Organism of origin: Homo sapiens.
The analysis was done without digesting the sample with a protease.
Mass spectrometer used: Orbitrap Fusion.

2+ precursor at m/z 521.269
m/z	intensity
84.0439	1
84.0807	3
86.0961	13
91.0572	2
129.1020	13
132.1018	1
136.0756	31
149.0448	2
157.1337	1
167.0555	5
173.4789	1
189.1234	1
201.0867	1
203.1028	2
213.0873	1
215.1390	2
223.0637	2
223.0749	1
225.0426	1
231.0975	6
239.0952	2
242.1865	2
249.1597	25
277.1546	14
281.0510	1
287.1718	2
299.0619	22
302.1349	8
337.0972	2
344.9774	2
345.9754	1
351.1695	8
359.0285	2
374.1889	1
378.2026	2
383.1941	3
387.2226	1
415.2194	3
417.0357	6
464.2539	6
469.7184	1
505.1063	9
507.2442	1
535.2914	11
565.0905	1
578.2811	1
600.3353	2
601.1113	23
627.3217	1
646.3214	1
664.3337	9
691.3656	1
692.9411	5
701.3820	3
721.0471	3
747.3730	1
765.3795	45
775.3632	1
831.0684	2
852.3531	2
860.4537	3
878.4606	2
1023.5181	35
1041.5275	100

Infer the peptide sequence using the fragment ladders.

Given a precursor m/z of 521.269 and a charge of 2+, the neutral mass equals 1040.523 Da.

y ions in order from the C-terminus, measured from water plus a proton (19.018):
y2 223.0749: +204.0571 = tentatively C + T, or G + M(+15.99), order unknown
y3 351.1695: +128.0946 = K
y4 464.2539: +113.0844 = L/I
y5 535.2914: +71.0375 = A
y6 664.3337: +129.0423 = E
y7 765.3795: +101.0458 = T
y8 878.4606: +113.0811 = L/I
Spacing between the final y ion and MH+: 163.07 = Y

From the N-terminus, the b series, with one proton (1.007) as its origin:
b2 277.1546: +276.1473 = tentatively L/I + Y, order unknown
b3 378.2026: +101.0480 = T
b4 507.2442: +129.0416 = E
b5 578.2811: +71.0369 = A
b6 691.3656: +113.0845 = L/I
Last b -> MH+ - H2O (whole peptide): 332.15 = a gap, left open

Putting the steps together: YLTEALK[204.0571]. This is not a full sequence. Read L as L or I.

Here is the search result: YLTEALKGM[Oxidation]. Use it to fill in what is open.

Gap 204.0571 -> GM[Oxidation] (204.057)
Calculated mass 1040.521 Da; observed 1040.523 Da.

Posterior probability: 0.99
Explained peaks:
1041.5275	parent
765.3795	y7
136.0756	Imm-Y
249.1597	a2
277.1546	b2
86.0961	Imm-L/I
535.2914	y5
664.3337	y6
302.1349	int. TEA
351.1695	y3
464.2539	y4
383.1941	y7^2
415.2194	int. LTEA
701.3820	y7-CH4SO
860.4537	y8-H2O
84.0807	Imm-K-NH3
378.2026	b3
287.1718	y3-CH4SO
600.3353	y6-CH4SO
878.4606	y8
84.0439	Imm-E-H2O
507.2442	b4
223.0749	y2
691.3656	b6
646.3214	y6-H2O
578.2811	b5
747.3730	y7-H2O
374.1889	y7-H2O^2